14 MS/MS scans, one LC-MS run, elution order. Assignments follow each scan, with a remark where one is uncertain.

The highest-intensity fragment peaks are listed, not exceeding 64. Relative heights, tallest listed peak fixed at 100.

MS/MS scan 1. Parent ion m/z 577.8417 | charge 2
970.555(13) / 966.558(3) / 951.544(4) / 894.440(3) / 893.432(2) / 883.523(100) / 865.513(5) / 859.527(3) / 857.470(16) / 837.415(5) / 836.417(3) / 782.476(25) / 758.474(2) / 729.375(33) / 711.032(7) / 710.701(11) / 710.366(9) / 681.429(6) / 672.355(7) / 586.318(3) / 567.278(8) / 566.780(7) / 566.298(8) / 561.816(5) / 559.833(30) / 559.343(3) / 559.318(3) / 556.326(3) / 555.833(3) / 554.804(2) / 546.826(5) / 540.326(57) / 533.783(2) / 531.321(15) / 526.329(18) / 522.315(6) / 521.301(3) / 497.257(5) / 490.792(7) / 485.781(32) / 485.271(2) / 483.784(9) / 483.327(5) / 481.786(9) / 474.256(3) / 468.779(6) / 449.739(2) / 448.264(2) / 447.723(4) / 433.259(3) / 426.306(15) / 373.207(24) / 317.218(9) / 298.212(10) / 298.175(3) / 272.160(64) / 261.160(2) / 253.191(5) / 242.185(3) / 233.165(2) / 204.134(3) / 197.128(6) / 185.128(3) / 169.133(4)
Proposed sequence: IAIKGPTTTPVG
Assignment confidence: 99%
Interpreted peaks:
169.133 → internal PV-CO
185.128 → b2
197.128 → internal PV
242.185 → internal IK
272.160 → y3
298.175 → internal TPV
298.212 → b3
373.207 → y4
426.306 → b4
433.259 → b9-H2O++
474.256 → y5
481.786 → b10-H2O++
483.327 → b5
485.781 → y10++
490.792 → b10++
521.301 → y11++
531.321 → b11-H2O++
540.326 → b11++
672.355 → y7
681.429 → b7
729.375 → y8
782.476 → b8
857.470 → y9
865.513 → b9-H2O
883.523 → b9
970.555 → y10

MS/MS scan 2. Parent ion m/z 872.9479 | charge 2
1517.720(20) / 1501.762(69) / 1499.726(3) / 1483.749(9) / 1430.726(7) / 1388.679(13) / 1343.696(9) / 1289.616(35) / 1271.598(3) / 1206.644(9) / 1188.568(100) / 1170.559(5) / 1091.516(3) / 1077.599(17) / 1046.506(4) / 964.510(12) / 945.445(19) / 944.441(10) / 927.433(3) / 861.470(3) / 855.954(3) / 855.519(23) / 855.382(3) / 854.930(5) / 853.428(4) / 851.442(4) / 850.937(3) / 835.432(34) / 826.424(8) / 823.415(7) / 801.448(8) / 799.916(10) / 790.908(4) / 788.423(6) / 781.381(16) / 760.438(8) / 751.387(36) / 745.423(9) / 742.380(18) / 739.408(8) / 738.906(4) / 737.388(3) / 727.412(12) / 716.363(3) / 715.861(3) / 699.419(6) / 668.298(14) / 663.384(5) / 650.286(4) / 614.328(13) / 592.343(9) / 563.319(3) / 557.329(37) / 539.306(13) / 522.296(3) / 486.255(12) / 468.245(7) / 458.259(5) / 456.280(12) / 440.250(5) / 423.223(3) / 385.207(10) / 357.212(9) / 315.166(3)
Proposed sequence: VKEVTPFYIEHSAPAG
Assignment confidence: 99%
Interpreted peaks:
315.166 → y4
357.212 → b3
456.280 → b4
458.259 → internal KEVT
539.306 → b9++
557.329 → b5
650.286 → y7-H2O
668.298 → y7
715.861 → b12++
716.363 → b12++ M+1
742.380 → b13-H2O++
751.387 → b13++
781.381 → y8
790.908 → b14-H2O++
799.916 → b14++
801.448 → b7
823.415 → y15++
826.424 → b15-H2O++
835.432 → b15++
944.441 → y9
964.510 → b8
1077.599 → b9
1091.516 → y10
1170.559 → y11-H2O
1188.568 → y11
1206.644 → b10
1271.598 → y12-H2O
1289.616 → y12
1343.696 → b11
1388.679 → y13
1430.726 → b12
1483.749 → b13-H2O
1499.726 → y14-H2O
1501.762 → b13
1517.720 → y14

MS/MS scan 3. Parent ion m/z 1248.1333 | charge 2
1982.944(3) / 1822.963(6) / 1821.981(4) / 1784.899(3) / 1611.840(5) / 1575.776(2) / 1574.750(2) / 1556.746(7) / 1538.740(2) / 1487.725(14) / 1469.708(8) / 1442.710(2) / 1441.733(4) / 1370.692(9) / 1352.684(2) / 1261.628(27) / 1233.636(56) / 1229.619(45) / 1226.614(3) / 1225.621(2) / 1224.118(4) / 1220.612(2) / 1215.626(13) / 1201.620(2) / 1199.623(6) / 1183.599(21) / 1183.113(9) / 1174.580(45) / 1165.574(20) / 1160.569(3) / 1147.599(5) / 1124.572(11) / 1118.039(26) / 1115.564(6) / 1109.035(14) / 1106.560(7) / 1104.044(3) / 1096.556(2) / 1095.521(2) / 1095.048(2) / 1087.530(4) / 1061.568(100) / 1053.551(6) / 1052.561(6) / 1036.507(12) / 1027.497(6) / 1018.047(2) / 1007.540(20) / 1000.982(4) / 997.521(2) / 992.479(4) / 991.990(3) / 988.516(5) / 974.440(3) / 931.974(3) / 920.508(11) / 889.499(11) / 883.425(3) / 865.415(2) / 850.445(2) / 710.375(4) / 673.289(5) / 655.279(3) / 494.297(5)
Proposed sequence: EAGDSGRPIGLAHPESPLSEAYLK at M+1
Assignment confidence: 99%
Interpreted peaks:
494.297 → y4
655.279 → b7-H2O
673.289 → b7
710.375 → y6
865.415 → b9-H2O
883.425 → b9
920.508 → y8
991.990 → b20-H2O++
992.479 → b20-NH3++
1000.982 → b20++
1007.540 → y9
1018.047 → y19++
1027.497 → b21-H2O++
1036.507 → b21++
1052.561 → y20-H2O++
1061.568 → y20++
1106.560 → b12-H2O
1109.035 → b22-H2O++
1118.039 → b22++
1124.572 → b12
1147.599 → y22++
1165.574 → b23-H2O++
1174.580 → b23++
1183.113 → y23++
1215.626 → y11-H2O
1233.636 → y11
1261.628 → b13
1352.684 → y12-H2O
1370.692 → y12
1441.733 → y13
1469.708 → b15-H2O
1487.725 → b15
1556.746 → b16-H2O
1574.750 → b16
1611.840 → y15
1784.899 → b18
1821.981 → y17
1982.944 → b20-H2O

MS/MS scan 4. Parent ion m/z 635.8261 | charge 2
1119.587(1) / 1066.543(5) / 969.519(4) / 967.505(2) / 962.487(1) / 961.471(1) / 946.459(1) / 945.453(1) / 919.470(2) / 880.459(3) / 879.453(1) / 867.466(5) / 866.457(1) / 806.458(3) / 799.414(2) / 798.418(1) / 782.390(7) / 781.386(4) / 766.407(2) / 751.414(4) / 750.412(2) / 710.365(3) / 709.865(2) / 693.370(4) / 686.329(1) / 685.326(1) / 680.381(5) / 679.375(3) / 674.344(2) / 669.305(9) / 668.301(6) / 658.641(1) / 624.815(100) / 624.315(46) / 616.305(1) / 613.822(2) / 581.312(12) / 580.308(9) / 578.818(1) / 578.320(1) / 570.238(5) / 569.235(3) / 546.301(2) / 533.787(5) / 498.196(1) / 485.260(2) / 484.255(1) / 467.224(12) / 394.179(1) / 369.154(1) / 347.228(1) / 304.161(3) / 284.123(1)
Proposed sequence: N(deam)SVYLFHVYK
Assignment confidence: 85%
Interpreted peaks:
284.123 → b3-H2O
485.260 → y7++
546.301 → y4
578.320 → y9++
578.818 → y9++ M+1
693.370 → y5
806.458 → y6
961.471 → b8
969.519 → y7

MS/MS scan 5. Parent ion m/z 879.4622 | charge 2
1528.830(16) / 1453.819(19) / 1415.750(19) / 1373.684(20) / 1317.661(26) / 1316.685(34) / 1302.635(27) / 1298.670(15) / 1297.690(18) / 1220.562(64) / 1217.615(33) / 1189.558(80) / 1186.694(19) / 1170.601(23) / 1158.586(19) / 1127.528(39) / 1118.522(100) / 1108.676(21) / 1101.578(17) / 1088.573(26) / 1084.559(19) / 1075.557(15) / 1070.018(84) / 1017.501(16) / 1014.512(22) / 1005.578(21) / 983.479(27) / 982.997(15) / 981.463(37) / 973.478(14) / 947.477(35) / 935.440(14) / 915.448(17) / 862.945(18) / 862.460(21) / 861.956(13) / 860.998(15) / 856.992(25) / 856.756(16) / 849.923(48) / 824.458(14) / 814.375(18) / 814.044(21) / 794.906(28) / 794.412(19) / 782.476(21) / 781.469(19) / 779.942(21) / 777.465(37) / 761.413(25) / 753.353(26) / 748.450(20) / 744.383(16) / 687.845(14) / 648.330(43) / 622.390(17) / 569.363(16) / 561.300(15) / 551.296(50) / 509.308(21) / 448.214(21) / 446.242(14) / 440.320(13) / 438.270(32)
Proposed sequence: GITIAIAHVEYQ(deam)TANR
Assignment confidence: 90%
Alternatives: GITIAIAHVEYQTAN(deam)R (prob. 5%)
The doubt is over which residue is modified.
Interpreted peaks under the best match:
438.270 → b5-H2O
569.363 → b6
622.390 → b7-H2O
753.353 → y6
777.465 → b8
794.412 → y14++
794.906 → y14++ M+1
981.463 → y8
1005.578 → b10
1118.522 → y9
1189.558 → y10
1297.690 → b12
1302.635 → y11
1373.684 → y12

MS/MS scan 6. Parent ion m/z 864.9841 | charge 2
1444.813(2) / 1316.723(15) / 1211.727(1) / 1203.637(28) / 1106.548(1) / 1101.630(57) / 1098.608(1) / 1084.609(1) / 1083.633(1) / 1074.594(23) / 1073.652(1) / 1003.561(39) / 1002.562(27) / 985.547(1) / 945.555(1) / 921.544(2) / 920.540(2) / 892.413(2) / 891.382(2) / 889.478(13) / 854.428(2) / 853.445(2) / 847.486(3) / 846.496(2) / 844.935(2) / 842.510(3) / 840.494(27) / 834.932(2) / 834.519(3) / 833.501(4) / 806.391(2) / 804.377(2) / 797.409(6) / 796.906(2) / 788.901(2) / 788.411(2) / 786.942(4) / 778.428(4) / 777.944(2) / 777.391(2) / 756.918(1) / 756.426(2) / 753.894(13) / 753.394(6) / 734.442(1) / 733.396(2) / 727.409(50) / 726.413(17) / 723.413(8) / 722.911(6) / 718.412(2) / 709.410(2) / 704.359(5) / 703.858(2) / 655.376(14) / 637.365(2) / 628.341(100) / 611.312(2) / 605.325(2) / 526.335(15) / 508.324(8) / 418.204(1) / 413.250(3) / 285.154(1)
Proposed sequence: GVQKLEAYIVPLNQ(deam)R
Assignment confidence: 90%
Alternatives: GVQKLEAYIVPLN(deam)QR (prob. 10%)
The doubt is over which residue is modified.
Interpreted peaks under the best match:
285.154 → b3
413.250 → b4
418.204 → y3
508.324 → b5-H2O
526.335 → b5
611.312 → y5-NH3
628.341 → y5
637.365 → b6-H2O
655.376 → b6
722.911 → y12++
723.413 → y12++ M+1
726.413 → b7
727.409 → y6
778.428 → y13-NH3++
786.942 → y13++
840.494 → y7
889.478 → b8
1002.562 → b9
1003.561 → y8
1074.594 → y9
1084.609 → b10-NH3
1101.630 → b10
1203.637 → y10
1316.723 → y11
1444.813 → y12

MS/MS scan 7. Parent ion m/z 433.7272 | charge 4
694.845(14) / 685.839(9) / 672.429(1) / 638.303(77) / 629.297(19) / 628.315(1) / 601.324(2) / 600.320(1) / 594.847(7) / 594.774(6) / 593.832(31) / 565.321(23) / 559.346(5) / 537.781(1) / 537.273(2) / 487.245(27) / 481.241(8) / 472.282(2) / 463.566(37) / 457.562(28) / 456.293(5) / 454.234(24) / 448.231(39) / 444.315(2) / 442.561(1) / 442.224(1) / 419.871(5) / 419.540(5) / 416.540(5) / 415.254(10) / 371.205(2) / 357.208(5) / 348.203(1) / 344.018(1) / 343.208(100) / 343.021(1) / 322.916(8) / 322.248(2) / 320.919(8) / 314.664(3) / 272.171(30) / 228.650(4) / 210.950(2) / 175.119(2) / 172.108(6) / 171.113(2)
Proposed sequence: DKDVAFHLFDSIAPR at M+1
Assignment confidence: 80%
Interpreted peaks:
171.113 → internal VA
172.108 → y3++
175.119 → y1
228.650 → y4++
272.171 → y2
343.208 → y3
456.293 → y4
463.566 → b12+++
487.245 → b13+++
537.273 → b9++
629.297 → b11-H2O++
638.303 → b11++
685.839 → b12-H2O++
694.845 → b12++

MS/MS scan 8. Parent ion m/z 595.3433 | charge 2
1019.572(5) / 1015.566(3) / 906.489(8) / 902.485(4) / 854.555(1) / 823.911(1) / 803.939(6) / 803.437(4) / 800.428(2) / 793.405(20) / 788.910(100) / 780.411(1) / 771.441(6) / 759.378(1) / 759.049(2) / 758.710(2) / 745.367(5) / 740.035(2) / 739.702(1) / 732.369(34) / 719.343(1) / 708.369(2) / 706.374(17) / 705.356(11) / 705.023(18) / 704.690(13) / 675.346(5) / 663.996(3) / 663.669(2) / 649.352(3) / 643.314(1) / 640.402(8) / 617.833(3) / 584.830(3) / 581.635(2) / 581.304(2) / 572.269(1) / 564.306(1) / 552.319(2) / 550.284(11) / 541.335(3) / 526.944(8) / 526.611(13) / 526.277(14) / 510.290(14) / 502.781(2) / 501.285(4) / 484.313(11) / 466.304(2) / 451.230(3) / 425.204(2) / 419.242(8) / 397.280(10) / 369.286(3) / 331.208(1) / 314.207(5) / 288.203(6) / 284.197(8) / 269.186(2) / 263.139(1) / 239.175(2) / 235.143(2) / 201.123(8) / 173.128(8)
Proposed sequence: AVLLSGVMMLR
Assignment confidence: 99%
Interpreted peaks:
284.197 → b3
288.203 → y2
314.207 → internal LLS
369.286 → a4
397.280 → b4
419.242 → y3
466.304 → b5-H2O
484.313 → b5
501.285 → y9-H2O++
510.290 → y9++
541.335 → b6
550.284 → y4
640.402 → b7
649.352 → y5
706.374 → y6
771.441 → b8
793.405 → y7
902.485 → b9
906.489 → y8
1015.566 → b10
1019.572 → y9

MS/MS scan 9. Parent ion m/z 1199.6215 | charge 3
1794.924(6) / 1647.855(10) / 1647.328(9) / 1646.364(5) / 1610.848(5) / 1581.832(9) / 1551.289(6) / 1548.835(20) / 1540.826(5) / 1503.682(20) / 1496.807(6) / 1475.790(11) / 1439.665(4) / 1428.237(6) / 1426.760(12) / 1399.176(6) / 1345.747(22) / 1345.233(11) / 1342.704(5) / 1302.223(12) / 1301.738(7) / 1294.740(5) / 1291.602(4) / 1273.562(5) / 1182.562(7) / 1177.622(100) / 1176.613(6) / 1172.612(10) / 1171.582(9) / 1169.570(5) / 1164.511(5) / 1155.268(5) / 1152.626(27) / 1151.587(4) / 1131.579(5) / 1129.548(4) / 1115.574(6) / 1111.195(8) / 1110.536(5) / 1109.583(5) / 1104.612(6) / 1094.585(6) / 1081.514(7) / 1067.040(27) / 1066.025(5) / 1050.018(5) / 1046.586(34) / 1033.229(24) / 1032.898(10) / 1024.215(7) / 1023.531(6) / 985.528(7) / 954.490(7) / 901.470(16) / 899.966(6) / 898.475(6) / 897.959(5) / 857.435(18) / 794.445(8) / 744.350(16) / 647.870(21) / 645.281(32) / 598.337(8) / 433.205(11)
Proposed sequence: SYTM(ox)PFYSGLKPN(deam)GVVLINSDVPIKLVPDEER at M+2
Assignment confidence: 90%
Interpreted peaks:
433.205 → y3
598.337 → y10++
645.281 → y5
647.870 → y11++
744.350 → y6
857.435 → y7
985.528 → y8
1046.586 → y19++
1050.018 → b19++
1152.626 → y21++
1177.622 → p-CH4SO+++
1291.602 → b11
1294.740 → y11
1301.738 → y24++
1345.233 → y25++
1426.760 → y26++
1475.790 → b27++
1496.807 → y13
1503.682 → b13
1548.835 → y28++
1581.832 → b29++
1610.848 → y14
1646.364 → b30++

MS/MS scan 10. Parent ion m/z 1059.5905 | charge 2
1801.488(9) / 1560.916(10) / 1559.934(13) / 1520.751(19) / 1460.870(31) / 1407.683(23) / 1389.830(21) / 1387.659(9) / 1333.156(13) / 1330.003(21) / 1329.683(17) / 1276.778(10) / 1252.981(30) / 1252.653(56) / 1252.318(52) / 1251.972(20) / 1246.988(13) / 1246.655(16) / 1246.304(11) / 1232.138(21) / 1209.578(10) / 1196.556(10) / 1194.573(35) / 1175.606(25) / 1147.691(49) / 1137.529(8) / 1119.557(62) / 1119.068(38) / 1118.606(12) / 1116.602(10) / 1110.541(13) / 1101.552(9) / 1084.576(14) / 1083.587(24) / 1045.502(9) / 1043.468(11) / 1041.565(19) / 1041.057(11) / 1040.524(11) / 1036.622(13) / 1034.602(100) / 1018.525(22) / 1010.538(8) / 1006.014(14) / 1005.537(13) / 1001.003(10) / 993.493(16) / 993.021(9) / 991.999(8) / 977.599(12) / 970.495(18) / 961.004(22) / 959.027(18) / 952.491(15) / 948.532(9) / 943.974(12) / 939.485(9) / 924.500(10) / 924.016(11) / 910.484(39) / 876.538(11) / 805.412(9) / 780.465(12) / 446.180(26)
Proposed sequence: VTANGDVANKIGTYALAVLAR at M+1
Assignment confidence: 90%
Interpreted peaks:
780.465 → y15++
876.538 → y8
952.491 → b10-H2O
959.027 → y19++
970.495 → b10
977.599 → y9
1034.602 → y10
1083.587 → b11
1147.691 → y11
1389.830 → y13
1460.870 → y14
1559.934 → y15

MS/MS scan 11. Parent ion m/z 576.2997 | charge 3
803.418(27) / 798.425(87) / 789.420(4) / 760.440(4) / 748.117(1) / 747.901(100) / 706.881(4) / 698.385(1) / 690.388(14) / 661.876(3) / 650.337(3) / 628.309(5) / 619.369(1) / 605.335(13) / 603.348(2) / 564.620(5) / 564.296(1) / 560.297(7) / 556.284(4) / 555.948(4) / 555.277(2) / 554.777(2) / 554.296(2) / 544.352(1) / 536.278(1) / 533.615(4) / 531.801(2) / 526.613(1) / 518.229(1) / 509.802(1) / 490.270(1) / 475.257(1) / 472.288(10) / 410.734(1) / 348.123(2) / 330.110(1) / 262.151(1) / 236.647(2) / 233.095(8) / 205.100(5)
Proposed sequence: MTDGLFLEAFREVAK
Assignment confidence: 90%
Interpreted peaks:
205.100 → a2
233.095 → b2
330.110 → b3-H2O
348.123 → b3
410.734 → y7++
475.257 → y8++
518.229 → b5
531.801 → y9++
605.335 → y10++
661.876 → y11++
690.388 → y12++
747.901 → y13++
789.420 → y14-H2O++
798.425 → y14++

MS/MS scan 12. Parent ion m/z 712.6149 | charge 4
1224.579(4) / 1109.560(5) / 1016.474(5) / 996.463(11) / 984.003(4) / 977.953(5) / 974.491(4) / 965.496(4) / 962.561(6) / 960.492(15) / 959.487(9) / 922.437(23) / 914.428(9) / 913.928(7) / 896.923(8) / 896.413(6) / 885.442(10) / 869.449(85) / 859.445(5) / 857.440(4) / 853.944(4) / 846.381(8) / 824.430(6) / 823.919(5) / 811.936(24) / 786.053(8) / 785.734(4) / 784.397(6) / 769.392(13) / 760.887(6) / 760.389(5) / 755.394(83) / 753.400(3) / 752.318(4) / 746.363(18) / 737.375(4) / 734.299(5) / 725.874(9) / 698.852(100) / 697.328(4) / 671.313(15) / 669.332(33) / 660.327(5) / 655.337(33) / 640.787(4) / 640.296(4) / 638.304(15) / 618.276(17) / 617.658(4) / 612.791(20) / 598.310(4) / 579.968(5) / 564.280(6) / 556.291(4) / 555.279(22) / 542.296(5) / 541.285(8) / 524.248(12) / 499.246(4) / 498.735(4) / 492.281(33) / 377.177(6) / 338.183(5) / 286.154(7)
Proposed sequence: KYSLPYEDIDILSNPVAYMEMVKK at M+1
Assignment confidence: 90%
Interpreted peaks:
492.281 → b4
498.735 → b8++
555.279 → b9++
579.968 → y15+++
598.310 → y10++
612.791 → b10++
617.658 → y16+++
618.276 → internal PYEDI
655.337 → y11++
660.327 → b11-H2O++
669.332 → b11++
698.852 → y12++
725.874 → b12++
755.394 → y13++
760.389 → b13-H2O++
760.887 → b13-NH3++
769.392 → b13++
785.734 → y20+++
811.936 → y14++
869.449 → y15++
974.491 → y17-H2O++
996.463 → b8
1109.560 → b9
1224.579 → b10

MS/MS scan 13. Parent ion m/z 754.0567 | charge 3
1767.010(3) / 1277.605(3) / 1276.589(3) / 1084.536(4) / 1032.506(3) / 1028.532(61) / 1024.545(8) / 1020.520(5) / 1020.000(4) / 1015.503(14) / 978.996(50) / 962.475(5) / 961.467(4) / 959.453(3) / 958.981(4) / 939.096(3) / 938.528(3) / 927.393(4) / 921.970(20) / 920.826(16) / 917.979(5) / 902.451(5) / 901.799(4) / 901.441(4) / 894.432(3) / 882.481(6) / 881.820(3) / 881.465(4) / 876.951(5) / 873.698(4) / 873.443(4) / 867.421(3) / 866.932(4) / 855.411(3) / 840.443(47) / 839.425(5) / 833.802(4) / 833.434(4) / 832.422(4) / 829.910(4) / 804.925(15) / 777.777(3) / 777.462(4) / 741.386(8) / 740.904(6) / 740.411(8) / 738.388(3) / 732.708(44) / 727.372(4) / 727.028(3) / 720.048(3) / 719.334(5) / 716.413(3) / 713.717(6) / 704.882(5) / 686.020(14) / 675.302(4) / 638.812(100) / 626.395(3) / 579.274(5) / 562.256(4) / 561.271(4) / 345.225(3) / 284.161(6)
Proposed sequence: TTVNYAEATFAALKQTIEMR at M+2
Assignment confidence: 90%
Interpreted peaks:
284.161 → b3-H2O
561.271 → b5-H2O
562.256 → b5-NH3
579.274 → b5
686.020 → y18+++
704.882 → y12++
740.411 → y13++
741.386 → b14++
804.925 → y14++
840.443 → y15++
921.970 → y16++
978.996 → y17++
1028.532 → y18++

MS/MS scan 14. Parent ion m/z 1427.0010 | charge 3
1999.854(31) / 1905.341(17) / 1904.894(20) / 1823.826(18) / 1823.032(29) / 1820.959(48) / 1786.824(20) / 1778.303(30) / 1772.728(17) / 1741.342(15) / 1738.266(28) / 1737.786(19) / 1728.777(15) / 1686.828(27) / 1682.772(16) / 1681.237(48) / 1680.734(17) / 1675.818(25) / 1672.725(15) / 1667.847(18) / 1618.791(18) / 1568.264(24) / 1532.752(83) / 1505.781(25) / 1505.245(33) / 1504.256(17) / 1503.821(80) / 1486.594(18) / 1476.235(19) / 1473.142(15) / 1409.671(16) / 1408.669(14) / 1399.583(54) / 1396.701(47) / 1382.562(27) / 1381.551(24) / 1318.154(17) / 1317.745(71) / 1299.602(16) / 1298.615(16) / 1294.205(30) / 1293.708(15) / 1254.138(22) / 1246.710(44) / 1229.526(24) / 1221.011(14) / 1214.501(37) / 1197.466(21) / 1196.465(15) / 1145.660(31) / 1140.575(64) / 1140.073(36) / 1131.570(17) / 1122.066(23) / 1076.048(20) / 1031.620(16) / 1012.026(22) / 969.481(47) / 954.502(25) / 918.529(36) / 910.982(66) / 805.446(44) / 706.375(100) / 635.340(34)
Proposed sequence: YTGMMNVMNTAGGASGTQNIQENSPGYWATNLLVAYDLPK at M+1
Assignment confidence: 99%
Interpreted peaks:
635.340 → y5
706.375 → y6
805.446 → y7
910.982 → y16++
918.529 → y8
954.502 → y17++
1031.620 → y9
1076.048 → y19++
1131.570 → y20-NH3++
1140.073 → y20++
1140.575 → y20++ M+1
1145.660 → y10
1197.466 → b11-NH3
1214.501 → b11
1246.710 → y11
1317.745 → y12
1382.562 → b14-NH3
1396.701 → y25++
1399.583 → b14
1486.594 → b15
1503.821 → y13
1504.256 → y28++
1532.752 → y29++
1568.264 → y30++
1618.791 → y31++
1675.818 → y32++
1741.342 → y33++
1772.728 → b18
1820.959 → y16
1904.894 → y36-NH3++
1999.854 → b20

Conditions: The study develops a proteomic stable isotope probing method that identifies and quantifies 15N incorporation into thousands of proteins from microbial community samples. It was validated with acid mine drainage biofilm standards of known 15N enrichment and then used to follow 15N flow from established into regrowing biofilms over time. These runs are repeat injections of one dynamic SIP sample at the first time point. Chemoautotrophic acid mine drainage biofilms grown in laboratory bioreactors with (15NH4)2SO4 as nitrogen source; whole-cell protein extract digested and analysed by LC-MS/MS on an LTQ Orbitrap Velos with Orbitrap MS2. Sample details: organism: acid mine drainage microbial community; material: biofilm; time: time point 0; setting: laboratory bioreactor, 40 °C, aerobic. The protein sample was treated with trypsin for digestion. The mass spectrometer used was LTQ Orbitrap Velos, with CID as the fragmentation method.